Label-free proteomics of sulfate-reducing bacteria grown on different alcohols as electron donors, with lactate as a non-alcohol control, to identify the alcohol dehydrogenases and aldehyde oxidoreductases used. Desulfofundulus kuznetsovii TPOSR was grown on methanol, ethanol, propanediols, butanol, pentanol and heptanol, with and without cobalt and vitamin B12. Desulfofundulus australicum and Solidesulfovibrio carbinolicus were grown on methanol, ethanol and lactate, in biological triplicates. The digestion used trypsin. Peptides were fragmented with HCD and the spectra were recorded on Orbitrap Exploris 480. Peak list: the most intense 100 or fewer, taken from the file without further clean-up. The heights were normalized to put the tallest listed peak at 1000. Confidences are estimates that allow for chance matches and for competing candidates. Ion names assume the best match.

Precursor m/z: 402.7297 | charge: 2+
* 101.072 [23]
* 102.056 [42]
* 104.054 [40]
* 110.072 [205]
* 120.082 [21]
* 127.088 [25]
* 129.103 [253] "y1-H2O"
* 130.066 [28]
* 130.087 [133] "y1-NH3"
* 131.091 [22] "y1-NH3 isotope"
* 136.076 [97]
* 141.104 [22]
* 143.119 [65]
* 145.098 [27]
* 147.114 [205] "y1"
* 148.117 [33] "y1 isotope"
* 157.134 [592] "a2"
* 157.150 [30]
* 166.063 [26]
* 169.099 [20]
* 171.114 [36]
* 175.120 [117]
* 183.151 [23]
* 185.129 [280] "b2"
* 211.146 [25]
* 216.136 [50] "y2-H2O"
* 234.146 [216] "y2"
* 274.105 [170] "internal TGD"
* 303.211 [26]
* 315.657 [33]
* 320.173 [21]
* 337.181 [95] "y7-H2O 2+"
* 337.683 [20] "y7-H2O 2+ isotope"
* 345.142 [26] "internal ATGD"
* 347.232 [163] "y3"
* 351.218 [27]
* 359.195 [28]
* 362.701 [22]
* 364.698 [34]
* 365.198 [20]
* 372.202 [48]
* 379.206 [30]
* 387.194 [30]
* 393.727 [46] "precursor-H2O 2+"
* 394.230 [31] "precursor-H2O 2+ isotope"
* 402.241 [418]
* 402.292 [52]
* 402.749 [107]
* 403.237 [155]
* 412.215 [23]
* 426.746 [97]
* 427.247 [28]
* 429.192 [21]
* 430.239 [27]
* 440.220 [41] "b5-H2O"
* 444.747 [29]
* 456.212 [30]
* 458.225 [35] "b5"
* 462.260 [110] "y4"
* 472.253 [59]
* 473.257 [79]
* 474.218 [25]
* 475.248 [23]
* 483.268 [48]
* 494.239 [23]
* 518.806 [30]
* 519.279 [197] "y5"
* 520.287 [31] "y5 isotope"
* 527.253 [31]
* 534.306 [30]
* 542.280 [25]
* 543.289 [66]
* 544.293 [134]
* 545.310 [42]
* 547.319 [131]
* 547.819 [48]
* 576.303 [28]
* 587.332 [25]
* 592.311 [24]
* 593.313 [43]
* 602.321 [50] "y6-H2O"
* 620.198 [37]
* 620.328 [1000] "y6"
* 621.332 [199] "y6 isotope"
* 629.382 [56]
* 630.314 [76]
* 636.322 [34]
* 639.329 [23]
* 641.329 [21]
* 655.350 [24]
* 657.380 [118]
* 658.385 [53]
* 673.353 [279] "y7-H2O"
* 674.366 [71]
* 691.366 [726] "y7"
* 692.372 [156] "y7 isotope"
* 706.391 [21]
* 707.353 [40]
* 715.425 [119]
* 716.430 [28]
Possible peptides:
* LATGDLSK (almost certain)
Elemental formula: C34H61N9O13; Precursor error: +7.4 ppm; Measured neutral mass: 803.445 Da; Stretches of unproven order: none